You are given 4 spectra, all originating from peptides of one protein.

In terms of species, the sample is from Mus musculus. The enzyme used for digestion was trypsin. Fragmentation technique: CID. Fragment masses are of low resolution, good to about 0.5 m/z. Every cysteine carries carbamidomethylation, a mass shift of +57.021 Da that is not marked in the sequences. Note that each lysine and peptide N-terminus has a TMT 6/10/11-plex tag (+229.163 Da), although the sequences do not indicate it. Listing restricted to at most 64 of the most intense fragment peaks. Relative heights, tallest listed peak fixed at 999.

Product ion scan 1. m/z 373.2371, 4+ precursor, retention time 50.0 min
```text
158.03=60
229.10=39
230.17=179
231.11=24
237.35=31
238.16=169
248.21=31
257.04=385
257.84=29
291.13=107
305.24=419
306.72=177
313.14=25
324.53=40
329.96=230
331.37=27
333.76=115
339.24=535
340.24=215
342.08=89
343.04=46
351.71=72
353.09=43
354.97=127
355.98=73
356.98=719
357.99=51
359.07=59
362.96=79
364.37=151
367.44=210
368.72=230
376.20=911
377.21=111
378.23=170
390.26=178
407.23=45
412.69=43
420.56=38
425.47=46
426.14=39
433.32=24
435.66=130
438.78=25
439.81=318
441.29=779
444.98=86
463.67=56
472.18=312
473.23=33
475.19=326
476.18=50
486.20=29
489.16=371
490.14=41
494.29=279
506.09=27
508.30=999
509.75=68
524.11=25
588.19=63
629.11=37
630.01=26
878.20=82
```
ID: LEHGLVHVK (99%)
Peak assignments:
m/z 238.16: y2++ or y4+++
m/z 305.24: b3++
m/z 306.72: y3++
m/z 333.76: b4++
m/z 339.24: b7+++
m/z 368.72: precursor-H2O++++
m/z 376.20: y1+
m/z 377.21: y1+ 13C
m/z 390.26: b5++
m/z 412.69: y5++
m/z 439.81: b6++
m/z 441.29: y6++
m/z 472.18: b2+
m/z 473.23: b2+ 13C
m/z 475.19: y2+
m/z 476.18: y2+ 13C
m/z 508.30: b7++
m/z 509.75: y7++
m/z 878.20: b6+

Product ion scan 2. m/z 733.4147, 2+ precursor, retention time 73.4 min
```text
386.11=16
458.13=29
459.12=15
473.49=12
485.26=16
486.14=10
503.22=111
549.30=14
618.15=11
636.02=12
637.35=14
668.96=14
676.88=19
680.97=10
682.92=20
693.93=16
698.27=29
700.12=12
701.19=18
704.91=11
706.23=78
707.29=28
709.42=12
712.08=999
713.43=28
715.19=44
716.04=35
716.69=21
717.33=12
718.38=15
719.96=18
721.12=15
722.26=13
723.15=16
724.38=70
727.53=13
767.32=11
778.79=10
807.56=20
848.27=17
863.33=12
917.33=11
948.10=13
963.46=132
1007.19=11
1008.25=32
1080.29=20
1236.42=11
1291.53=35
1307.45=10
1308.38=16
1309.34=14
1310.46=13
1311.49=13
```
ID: GVYSVIDQLSR (99%)
Peak assignments:
m/z 503.22: y4+
m/z 713.43: y6-H2O+
m/z 724.38: precursor-H2O++
m/z 963.46: b7+
m/z 1080.29: y9+
m/z 1291.53: b10+

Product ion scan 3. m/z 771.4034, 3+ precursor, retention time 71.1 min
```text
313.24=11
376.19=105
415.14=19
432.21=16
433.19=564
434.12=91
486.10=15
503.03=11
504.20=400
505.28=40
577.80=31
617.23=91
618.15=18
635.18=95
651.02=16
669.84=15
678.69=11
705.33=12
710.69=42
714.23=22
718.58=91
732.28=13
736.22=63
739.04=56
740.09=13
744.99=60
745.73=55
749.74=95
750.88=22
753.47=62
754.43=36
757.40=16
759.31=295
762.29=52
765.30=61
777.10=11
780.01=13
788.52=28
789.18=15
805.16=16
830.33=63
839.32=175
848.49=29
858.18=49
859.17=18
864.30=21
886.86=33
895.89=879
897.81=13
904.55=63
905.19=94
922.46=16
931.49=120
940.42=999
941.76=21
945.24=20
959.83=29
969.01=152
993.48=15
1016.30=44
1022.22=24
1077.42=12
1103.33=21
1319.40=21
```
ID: SQDNALSASSETSSTLAGK (99%)
Peak assignments:
m/z 376.19: y1+
m/z 433.19: y2+
m/z 434.12: y2+ 13C
m/z 504.20: y3+
m/z 505.28: y3+ 13C
m/z 617.23: y4+
m/z 618.15: y4+ 13C
m/z 710.69: b12++
m/z 718.58: y5+ or y13-H2O++
m/z 765.30: precursor-H2O+++
m/z 830.33: a6+
m/z 839.32: b15-H2O++
m/z 848.49: b15++
m/z 858.18: b6+
m/z 859.17: b6+ 13C
m/z 895.89: b16-H2O++
m/z 905.19: b16++
m/z 931.49: b17-H2O++
m/z 940.42: b17++
m/z 959.83: b18-H2O++
m/z 969.01: b18++
m/z 1016.30: b8+
m/z 1103.33: b9+
m/z 1319.40: b11+

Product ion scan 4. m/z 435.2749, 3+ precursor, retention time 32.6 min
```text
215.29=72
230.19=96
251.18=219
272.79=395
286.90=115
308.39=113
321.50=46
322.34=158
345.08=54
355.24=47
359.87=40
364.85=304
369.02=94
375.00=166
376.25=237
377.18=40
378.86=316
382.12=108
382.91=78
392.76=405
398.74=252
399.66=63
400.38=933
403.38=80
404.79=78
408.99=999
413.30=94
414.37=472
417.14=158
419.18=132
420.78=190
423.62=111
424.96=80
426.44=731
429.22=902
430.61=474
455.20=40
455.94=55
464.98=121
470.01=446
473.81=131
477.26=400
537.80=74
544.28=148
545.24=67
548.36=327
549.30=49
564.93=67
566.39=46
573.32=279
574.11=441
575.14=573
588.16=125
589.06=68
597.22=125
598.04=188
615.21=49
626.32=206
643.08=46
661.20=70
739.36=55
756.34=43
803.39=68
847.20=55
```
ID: RDAALATK (99%)
Peak assignments:
m/z 251.18: b2++
m/z 286.90: b3++
m/z 322.34: b4++ or y4-H2O++
m/z 376.25: y1+
m/z 377.18: y1+ 13C
m/z 378.86: b5++
m/z 414.37: b6++
m/z 429.22: precursor-H2O+++
m/z 464.98: b7++
m/z 477.26: y2+
m/z 544.28: a3+
m/z 548.36: y3+
m/z 549.30: y3+ 13C
m/z 756.34: b5+
m/z 803.39: y6+

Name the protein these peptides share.
Unconventional myosin-IXa (Myo9a, Q8C170).